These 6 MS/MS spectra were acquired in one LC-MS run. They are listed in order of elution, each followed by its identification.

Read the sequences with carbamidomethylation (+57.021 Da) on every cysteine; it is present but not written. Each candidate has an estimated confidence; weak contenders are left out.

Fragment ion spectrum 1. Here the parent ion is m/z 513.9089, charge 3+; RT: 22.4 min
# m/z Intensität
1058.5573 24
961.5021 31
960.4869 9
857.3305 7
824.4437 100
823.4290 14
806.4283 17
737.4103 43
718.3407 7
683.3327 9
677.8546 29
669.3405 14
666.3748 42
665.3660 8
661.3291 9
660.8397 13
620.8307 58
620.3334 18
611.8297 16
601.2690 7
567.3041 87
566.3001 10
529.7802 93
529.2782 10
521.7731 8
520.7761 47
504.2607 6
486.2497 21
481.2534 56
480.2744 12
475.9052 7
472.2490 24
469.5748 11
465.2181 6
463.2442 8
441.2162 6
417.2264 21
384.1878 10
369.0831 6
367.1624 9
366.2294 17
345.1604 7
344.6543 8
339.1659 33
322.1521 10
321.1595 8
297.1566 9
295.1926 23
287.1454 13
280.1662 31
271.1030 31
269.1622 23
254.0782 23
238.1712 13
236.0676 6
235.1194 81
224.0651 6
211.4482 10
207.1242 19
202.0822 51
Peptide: SNS[+79.9663]LPHSAVSNAGSK[+4.0251] 0.98
Fragment assignments:
202.08: b2
207.12: internal-PH-CO
235.12: internal-PH
238.17: y2
271.10: b3-H3PO4
295.19: y3
322.15: internal-PHS
366.23: y4
369.08: b3
384.19: b4-H3PO4
463.24: y5-NH3
472.25: y10-H2O++
480.27: y5
481.25: y10++
520.78: y11-H2O++
529.78: y11++
567.30: y6
620.83: y13-H3PO4++
666.37: y7
677.85: y14-H3PO4++
737.41: y8
806.43: y9-H2O
824.44: y9
857.33: b8-NH3
961.50: y10
1058.56: y11

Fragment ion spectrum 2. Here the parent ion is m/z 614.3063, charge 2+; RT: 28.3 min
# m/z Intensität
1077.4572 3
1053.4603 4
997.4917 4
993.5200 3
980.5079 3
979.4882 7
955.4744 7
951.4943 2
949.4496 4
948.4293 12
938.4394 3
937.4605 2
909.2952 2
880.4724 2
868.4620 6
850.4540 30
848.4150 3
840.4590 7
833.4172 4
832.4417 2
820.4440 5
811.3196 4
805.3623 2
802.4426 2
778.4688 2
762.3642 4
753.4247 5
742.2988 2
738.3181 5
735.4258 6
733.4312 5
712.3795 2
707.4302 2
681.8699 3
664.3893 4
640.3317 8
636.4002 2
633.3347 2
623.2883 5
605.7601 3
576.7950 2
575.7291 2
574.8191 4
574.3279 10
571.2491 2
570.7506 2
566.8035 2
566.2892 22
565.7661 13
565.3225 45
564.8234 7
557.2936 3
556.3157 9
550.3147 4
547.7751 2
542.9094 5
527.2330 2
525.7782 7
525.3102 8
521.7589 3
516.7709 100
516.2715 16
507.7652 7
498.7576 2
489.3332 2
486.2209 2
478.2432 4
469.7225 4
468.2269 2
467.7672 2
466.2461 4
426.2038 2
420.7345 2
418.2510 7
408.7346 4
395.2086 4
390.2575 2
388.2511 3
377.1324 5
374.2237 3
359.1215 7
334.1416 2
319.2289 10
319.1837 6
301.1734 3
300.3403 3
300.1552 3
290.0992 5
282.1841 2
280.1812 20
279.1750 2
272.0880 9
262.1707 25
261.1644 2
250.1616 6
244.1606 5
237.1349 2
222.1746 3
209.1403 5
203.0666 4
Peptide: R[+6.0201]SS[+79.9663]VVFADEK[+4.0251] 0.90; alternatively R[+6.0201]S[+79.9663]SVVFADEK[+4.0251] 0.05
The fragments leave the site open.
Fragment assignments for the first candidate:
250.16: b2
262.17: y2-H2O
280.18: y2
319.18: b3-H3PO4
334.14: internal-FAD
395.21: y3
418.25: b4-H3PO4
466.25: y4
565.32: prec-H3PO4++
664.39: b6-H3PO4
712.38: y6
735.43: b7-H3PO4
762.36: b6
850.45: b8-H3PO4
880.47: y8-H3PO4
948.43: b8
979.49: b9-H3PO4

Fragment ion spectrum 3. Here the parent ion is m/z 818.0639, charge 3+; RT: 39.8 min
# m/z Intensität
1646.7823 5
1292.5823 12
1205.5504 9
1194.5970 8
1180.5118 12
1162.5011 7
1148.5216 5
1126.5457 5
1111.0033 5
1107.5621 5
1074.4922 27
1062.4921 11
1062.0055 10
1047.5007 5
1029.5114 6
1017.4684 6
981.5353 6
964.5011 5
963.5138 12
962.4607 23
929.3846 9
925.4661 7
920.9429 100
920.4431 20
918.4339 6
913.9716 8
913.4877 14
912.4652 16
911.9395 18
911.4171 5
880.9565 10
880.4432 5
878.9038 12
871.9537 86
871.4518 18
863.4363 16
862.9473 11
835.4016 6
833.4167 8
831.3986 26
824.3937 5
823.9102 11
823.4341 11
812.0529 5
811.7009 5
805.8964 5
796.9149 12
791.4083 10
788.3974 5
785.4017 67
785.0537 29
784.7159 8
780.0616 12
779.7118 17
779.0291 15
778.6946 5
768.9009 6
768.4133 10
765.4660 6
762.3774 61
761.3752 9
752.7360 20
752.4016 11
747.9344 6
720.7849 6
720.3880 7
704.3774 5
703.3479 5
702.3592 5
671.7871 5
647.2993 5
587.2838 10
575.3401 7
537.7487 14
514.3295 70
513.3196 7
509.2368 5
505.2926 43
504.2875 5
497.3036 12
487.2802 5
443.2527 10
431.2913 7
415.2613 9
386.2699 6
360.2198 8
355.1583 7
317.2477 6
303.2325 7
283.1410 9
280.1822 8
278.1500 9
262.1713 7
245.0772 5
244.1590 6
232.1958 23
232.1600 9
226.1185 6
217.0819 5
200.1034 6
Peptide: VK[+4.0251]AQT[+79.9663]PPGPSLSGSK[+4.0251]S[+79.9663]PCPQEK[+4.0251] 0.95
Fragment assignments:
200.10: internal-AQ
226.12: internal-PQ
232.20: b2
262.17: y2-H2O
280.18: y2
303.23: b3
431.29: b4
487.28: y4-H2O
505.29: y4
514.33: b5-H3PO4
575.34: b12-H3PO4++
703.35: y12++
762.38: y6
765.47: b8-H3PO4
785.40: prec-H3PO4+++
788.40: b7-H2O
796.91: b16-H3PO4++
812.05: prec-H2O+++
823.43: y16-H3PO4++
831.40: y7-H3PO4
863.44: b8
871.95: y17-H3PO4++
911.94: y17-H2O++
920.94: y17++
925.47: b18-H3PO4++
929.38: y7
962.46: y18-H3PO4++
963.51: y8-H3PO4
1029.51: b10-H2O
1047.50: b10
1062.01: y20-H3PO4++
1107.56: y10-H3PO4
1111.00: y20++
1148.52: y9
1194.60: y11-H3PO4
1205.55: y10
1292.58: y11
1646.78: y15

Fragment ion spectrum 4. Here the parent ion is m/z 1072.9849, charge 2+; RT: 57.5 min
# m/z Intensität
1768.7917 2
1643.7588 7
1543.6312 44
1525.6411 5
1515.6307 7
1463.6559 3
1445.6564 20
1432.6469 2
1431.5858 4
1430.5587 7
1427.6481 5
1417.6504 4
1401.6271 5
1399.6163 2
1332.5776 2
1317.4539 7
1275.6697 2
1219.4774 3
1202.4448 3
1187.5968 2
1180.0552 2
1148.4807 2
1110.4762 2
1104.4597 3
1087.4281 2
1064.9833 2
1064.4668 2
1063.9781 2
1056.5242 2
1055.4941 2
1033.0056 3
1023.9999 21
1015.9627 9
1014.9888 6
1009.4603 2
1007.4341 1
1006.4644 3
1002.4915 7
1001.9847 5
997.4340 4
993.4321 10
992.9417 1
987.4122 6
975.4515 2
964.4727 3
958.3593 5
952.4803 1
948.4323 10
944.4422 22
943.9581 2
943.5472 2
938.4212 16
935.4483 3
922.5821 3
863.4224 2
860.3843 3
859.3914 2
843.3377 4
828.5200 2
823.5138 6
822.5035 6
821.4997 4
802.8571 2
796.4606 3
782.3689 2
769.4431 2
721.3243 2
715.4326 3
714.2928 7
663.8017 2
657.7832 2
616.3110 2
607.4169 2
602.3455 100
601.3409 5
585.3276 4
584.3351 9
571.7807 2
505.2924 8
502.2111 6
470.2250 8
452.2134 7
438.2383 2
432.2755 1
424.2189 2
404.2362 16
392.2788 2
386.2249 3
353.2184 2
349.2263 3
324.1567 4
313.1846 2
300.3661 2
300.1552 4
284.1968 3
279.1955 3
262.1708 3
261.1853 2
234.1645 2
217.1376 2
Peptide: AR[+6.0201]TS[+79.9663]PDEDEDDLLPPEQK[+4.0251] 0.90; alternatively AR[+6.0201]T[+79.9663]SPDEDEDDLLPPEQK[+4.0251] 0.05
The fragments leave the site open.
Fragment assignments for the first candidate:
217.14: b2-NH3
234.16: b2
261.19: y2-H2O
262.17: y2-NH3
279.20: y2
324.16: internal-PPE
404.24: b4-H3PO4
452.21: internal-PPEQ
502.21: b4
505.29: y4
584.34: y5-H2O
585.33: y5-NH3
602.35: y5
616.31: b6-H3PO4
714.29: b6
715.43: y6
828.52: y7
843.34: b7
860.38: b8-H3PO4
943.55: y8
958.36: b8
1024.00: prec-H3PO4++
1063.98: prec-H2O++
1064.47: prec-NH3++
1104.46: b10-H3PO4
1187.60: y10
1202.44: b10
1219.48: b11-H3PO4
1317.45: b11
1332.58: b12-H3PO4
1430.56: b12
1445.66: b13-H3PO4
1515.63: a13
1525.64: b13-H2O
1543.63: b13
1643.76: y14
1768.79: b16-H3PO4

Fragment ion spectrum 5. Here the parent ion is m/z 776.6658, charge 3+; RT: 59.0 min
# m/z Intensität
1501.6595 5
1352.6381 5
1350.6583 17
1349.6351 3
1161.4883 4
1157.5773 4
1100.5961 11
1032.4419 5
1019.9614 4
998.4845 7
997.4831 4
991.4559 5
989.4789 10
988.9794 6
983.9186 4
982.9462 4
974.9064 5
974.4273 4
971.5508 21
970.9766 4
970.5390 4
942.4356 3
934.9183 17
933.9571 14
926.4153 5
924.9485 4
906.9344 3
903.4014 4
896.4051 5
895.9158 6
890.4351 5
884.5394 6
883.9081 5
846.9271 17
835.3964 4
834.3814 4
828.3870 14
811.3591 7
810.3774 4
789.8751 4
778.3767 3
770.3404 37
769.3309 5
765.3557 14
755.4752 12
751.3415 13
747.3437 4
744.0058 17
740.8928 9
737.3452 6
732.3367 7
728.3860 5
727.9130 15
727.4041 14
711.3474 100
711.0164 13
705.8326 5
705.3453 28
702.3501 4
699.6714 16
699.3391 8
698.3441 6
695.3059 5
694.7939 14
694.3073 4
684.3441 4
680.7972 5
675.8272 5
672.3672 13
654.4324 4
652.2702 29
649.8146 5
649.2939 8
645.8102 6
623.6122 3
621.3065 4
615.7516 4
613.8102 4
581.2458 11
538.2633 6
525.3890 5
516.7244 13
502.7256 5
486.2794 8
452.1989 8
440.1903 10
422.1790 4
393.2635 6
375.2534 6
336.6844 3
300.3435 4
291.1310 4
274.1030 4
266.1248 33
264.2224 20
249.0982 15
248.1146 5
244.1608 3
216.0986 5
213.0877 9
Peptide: HQSSPDLS[+79.9663]S[+79.9663]EESETEK[+4.0251]EIK[+4.0251] 0.99
Fragment assignments:
248.11: b2-H2O
249.10: b2-NH3
264.22: y2
266.12: b2
375.25: y3-H2O
393.26: y3
422.18: b4-H2O
440.19: b4
486.28: y8++
525.39: y4
652.27: b6
654.43: y5
744.01: prec-H3PO4+++
747.34: b7-H2O
755.48: y6
765.36: b7
789.88: y13-H3PO4++
834.38: b8-H3PO4
895.92: y15-H3PO4++
971.55: y8
982.95: y17-H3PO4++
1100.60: y9

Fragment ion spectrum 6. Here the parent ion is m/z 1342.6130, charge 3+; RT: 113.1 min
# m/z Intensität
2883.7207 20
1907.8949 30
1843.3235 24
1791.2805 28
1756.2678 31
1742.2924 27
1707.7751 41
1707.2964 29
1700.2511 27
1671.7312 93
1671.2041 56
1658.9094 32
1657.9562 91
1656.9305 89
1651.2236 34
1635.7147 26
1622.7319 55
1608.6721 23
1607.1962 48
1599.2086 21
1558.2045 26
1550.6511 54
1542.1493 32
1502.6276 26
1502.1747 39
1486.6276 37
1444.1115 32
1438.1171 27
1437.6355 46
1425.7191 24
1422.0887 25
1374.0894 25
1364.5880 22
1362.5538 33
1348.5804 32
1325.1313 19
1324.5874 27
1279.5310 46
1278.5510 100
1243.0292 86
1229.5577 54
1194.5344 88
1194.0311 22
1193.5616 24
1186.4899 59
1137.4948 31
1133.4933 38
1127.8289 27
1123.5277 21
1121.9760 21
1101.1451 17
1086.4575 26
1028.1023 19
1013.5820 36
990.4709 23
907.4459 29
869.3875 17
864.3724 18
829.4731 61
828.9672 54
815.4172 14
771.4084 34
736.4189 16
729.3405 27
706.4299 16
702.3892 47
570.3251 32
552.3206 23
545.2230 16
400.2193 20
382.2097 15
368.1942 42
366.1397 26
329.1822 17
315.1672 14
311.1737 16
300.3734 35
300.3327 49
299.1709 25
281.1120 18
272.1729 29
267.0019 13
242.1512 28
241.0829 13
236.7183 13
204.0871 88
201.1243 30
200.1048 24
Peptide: VDIPR[+6.0201]DS[+79.9663]GCFEGSESGR[+6.0201]DDAELAGTEEQLQGLSLAGAP 0.85; alternatively none of these 0.15
Fragment assignments:
200.10: internal-AGA
242.15: internal-LAG
299.17: internal-LQG
315.17: y4
329.18: internal-SLAG
570.33: b5-NH3
702.39: b6
771.41: b7-H3PO4
869.39: b7
1086.46: b9
1121.98: b20++
1137.49: b21-H3PO4++
1186.49: b21++
1194.03: b22-H3PO4++
1229.56: b23-H3PO4++
1243.03: b22++
1278.55: b23++
1348.58: b25-H2O++
1362.55: b11
1422.09: b26++
1437.64: b27-H3PO4++
1486.63: b27++
1542.15: b28-NH3++
1550.65: b28++
1558.20: b29-H3PO4++
1607.20: b29++
1671.20: b30++
1707.30: b32-H3PO4++
1756.27: b32++
1791.28: b33-NH3++

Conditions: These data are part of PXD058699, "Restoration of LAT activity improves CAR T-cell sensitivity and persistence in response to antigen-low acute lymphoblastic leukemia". Source species: Homo sapiens. Sample conditions: strain: Jurkat (CD22BBz CAR clone) co-incubated with NALM6; material: cells; time: 15 min co-incubation; extract: phosphopeptides (TiO2 and Fe-NTA enrichment); fraction: high pH fraction 6. Digestion of the proteins employed trypsin. Instrument used: Q Exactive HF-X. Fragmentation used: HCD.